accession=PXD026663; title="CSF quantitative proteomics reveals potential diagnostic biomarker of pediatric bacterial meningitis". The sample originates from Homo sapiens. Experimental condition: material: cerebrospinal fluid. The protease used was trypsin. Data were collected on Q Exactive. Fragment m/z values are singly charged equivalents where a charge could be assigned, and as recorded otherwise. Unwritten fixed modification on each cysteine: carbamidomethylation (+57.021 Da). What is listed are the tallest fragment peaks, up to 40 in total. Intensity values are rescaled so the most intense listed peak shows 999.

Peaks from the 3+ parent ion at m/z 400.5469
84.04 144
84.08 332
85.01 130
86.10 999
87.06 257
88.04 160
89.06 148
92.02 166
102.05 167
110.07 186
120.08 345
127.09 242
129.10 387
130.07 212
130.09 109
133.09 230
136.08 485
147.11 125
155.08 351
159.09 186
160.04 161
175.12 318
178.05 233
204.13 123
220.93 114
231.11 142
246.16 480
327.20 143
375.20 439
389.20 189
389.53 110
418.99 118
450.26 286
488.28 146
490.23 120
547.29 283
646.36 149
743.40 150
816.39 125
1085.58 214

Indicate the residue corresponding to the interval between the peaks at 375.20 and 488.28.
That is a gap of 113.08, so it matches leucine or isoleucine (L/I) (residue mass 113.08).

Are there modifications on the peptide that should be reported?
Negative.

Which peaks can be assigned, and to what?
175.12 y1; 246.16 y2; 375.20 y3; 488.28 y4; 743.40 y7; 450.26 y8^2; 1085.58 y9; 87.06 a1; 84.04 immonium E-H2O; 86.10 immonium L/I; 102.05 immonium E; 159.09 immonium W

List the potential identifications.
NWRPASLEAR
Match probability: 0.99

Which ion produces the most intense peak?
The m/z 86.10 peak is immonium L/I, meaning the immonium ion of leucine or isoleucine.